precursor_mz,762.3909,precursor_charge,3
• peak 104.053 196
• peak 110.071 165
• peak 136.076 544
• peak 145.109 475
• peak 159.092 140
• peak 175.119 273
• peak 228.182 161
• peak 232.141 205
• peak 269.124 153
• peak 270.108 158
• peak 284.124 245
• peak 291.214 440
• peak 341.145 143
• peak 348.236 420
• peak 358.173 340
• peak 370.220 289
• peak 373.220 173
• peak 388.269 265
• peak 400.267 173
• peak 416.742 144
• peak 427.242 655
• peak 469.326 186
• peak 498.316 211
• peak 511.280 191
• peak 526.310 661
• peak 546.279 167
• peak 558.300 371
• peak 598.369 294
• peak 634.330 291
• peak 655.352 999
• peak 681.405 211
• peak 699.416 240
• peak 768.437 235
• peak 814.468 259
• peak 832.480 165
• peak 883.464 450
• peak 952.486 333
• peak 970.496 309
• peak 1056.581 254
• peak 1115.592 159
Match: (itraq4)-GPAGVELN(deam)SMQPVK(itraq4)ETPGNA
ID confidence: 0.90
Mass error: -4.6 ppm; Backbone bonds with an ion: 9 of 19; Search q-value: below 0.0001; Taxon: Mus musculus; Measured neutral mass: 2284.151 Da
Annotated peaks:
104.05 immonium M
145.11 tag ion
269.12 int(PGN)
341.15 y4-17
358.17 y4
370.22 b3
427.24 b4
469.33 int(PVK(itraq4))
498.32 a5
526.31 b5
598.37 int(PVK(itraq4)E)
655.35 b6
699.42 int(PVK(itraq4)ET)
768.44 b7
883.46 b8
952.49 b9-18
970.50 b9
1056.58 y9

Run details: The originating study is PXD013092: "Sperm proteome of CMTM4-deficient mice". Derived from Mus musculus. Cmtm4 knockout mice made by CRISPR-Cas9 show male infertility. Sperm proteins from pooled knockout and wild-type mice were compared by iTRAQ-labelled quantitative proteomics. The sample: material: sperm; itraq mix: Cmtm4 knockout and wild type. The proteins underwent trypsin digestion. Instrument: Q Exactive.